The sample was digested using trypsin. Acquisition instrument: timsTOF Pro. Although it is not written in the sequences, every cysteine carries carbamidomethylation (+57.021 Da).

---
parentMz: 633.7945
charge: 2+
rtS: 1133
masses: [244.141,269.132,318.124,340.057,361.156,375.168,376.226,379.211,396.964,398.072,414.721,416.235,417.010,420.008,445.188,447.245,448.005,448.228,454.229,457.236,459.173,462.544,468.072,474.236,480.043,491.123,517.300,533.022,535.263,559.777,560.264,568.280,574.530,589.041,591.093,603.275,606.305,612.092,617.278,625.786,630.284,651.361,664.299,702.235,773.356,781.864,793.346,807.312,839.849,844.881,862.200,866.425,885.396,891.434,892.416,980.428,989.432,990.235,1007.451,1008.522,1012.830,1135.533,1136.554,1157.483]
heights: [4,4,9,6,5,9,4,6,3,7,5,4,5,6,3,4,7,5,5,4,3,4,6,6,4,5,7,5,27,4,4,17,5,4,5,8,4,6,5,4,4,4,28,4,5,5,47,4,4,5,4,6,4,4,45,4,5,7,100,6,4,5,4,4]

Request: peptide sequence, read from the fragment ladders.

Converting the precursor at m/z 633.7945 (2+) to neutral mass gives 1265.574 Da.

The y series is read from the C-terminus and starts from water plus a proton (19.018):
y ion 448.228: +429.210 = an unassigned stretch
y ion 535.263: +87.035 = S
y ion 664.299: +129.036 = E
y ion 793.346: +129.047 = E
y ion 892.416: +99.070 = V
y ion 1007.451: +115.035 = D
y ion 1135.533: +128.082 = K
The last y ion falls 131.05 short of MH+, which corresponds to M

Start at 1.007 (a proton) and follow the b series from the N-terminus:
b ion 375.168: +374.161 = an unassigned stretch
b ion 474.236: +99.068 = V
b ion 603.275: +129.039 = E

Together the steps give MKDVEES{429.210}, with each open stretch written as its mass.

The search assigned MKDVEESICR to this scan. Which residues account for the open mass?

The gap of 429.210 is IC[Carbamidomethyl]R, calculated 429.216.
Whole peptide: calculated 1265.574 Da, measured 1265.574.

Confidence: confident
Peak annotations: y2-NH3 at 318.124 | b3 at 375.168 | int(VEES) at 445.188 | y3 at 448.228 | b4 at 474.236 | y4 at 535.263 | y9²⁺ at 568.280 | b5 at 603.275 | y5 at 664.299 | y6 at 793.346 | y7 at 892.416 | y8-H2O at 989.432 | y8 at 1007.451 | y9 at 1135.533